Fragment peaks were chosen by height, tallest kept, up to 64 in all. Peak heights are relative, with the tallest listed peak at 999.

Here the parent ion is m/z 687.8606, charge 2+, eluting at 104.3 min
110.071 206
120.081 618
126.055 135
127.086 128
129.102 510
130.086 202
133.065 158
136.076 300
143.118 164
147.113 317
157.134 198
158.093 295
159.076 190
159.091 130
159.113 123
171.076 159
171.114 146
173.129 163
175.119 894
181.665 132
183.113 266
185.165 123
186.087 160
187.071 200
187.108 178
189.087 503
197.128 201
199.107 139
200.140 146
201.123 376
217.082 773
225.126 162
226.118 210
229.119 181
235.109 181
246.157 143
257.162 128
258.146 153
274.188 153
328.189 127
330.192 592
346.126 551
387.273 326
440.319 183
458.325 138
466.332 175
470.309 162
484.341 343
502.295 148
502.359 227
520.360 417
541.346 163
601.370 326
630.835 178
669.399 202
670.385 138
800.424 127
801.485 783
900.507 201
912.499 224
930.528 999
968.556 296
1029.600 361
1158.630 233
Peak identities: y1 at 175.119; y2 at 274.188; y3 at 387.273; y4 at 502.295; y5 at 601.370; y7 at 801.485; y8 at 930.528; y9 at 1029.600; y10 at 1158.630; b2 at 217.082; b3 at 346.126; y1-NH3 at 158.093; y2-NH3 at 257.162; a2 at 189.087; IVD internal at 328.189
Suggested sequence: SEEVESIVDIVR (99%)
Mods: none | Precursor mass error: +2.1 ppm | Explained intensity: 38% | Bonds covered: 9 of 11 | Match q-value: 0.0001 | From protein: Bifunctional oligoribonuclease and PAP phosphatase NrnA (nrnA, P71615) | Residues the ladder does not order: S1-E2, S6-I7

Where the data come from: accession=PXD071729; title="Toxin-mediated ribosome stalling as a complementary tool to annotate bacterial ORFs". The biological source of the sample is Mycobacterium tuberculosis H37Rv. Digest: trypsin. The spectra were recorded on Orbitrap Eclipse.